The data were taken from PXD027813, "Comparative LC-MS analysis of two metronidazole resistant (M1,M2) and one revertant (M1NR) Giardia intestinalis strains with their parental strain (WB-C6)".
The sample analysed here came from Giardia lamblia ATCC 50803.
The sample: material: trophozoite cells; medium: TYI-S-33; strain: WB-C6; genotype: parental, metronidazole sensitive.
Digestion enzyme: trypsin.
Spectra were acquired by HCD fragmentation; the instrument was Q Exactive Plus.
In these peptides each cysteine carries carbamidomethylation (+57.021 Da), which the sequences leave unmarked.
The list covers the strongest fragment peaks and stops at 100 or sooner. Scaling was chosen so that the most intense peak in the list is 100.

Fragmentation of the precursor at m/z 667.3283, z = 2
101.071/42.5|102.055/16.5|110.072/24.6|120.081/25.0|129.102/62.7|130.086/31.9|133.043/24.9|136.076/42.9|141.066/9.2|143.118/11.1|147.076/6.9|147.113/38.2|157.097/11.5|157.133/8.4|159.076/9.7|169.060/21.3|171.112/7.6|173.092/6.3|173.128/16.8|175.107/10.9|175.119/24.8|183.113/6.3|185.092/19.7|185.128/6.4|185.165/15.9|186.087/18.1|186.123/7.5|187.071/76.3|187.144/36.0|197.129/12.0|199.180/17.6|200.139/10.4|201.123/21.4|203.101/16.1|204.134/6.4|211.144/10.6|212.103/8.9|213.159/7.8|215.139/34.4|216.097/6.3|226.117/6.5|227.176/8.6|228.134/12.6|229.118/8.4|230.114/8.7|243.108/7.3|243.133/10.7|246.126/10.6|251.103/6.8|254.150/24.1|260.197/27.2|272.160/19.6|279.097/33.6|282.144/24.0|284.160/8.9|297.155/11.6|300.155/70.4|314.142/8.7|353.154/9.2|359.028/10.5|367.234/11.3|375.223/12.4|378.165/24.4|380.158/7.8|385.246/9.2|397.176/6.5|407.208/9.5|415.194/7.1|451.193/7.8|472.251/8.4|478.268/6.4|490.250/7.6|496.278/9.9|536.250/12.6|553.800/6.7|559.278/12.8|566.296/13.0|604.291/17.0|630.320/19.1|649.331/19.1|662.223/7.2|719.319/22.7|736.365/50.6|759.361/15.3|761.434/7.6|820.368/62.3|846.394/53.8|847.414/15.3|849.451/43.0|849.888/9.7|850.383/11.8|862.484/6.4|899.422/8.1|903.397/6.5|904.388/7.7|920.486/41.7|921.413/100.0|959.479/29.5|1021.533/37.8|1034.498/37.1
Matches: {"EGLLTTDNDDLK": 0.99}
Molecular formula: C55H92N14O24; Backbone bonds with an ion: 10 of 11; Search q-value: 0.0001; Protein: SMC family protein (GL50803_0014971, A0A644F1T3); Species: Giardia intestinalis
Fragment assignments:
ion	m/z
a1	102.055
y1-H2O	129.102
y1-NH3	130.086
y1	147.113
a2	159.076
b2-H2O	169.060
b2	187.071
y2	260.197
a3	272.160
b3-H2O	282.144
b3	300.155
y3	375.223
int. GLLT	385.246
y4	490.250
b5-H2O	496.278
y5	604.291
y6	719.319
y7	820.368
y8-H2O	903.397
y8-NH3	904.388
y8	921.413
y9	1034.498